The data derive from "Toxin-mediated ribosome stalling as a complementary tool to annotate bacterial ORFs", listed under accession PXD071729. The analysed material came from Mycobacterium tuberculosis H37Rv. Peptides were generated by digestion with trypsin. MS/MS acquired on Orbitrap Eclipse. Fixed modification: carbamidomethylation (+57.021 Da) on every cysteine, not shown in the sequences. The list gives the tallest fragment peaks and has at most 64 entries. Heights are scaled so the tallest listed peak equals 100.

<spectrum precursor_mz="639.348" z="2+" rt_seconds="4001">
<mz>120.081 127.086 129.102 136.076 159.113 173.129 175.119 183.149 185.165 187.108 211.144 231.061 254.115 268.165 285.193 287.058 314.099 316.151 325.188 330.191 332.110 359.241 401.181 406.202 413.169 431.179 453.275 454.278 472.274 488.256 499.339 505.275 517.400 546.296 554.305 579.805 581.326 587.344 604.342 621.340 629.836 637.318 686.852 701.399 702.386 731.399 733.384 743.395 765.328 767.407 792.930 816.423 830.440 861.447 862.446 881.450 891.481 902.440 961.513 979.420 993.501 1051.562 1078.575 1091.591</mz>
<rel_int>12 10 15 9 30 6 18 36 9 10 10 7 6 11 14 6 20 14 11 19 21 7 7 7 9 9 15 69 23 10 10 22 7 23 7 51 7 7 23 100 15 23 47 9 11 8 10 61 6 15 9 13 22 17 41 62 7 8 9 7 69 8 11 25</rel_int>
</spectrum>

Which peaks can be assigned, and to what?
| m/z | ion |
|---|---|
| 175.119 | y1 |
| 406.202 | y4 |
| 505.275 | y5 |
| 604.342 | y6 |
| 767.407 | y7 |
| 881.450 | y8 |
| 1091.591 | y10 |
| 546.296 | y10^2+ |
| 187.108 | b2 |
| 159.113 | a2 |
| 136.076 | imm Y |

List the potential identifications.
  SVPINYVVSSGR (confidence 99%)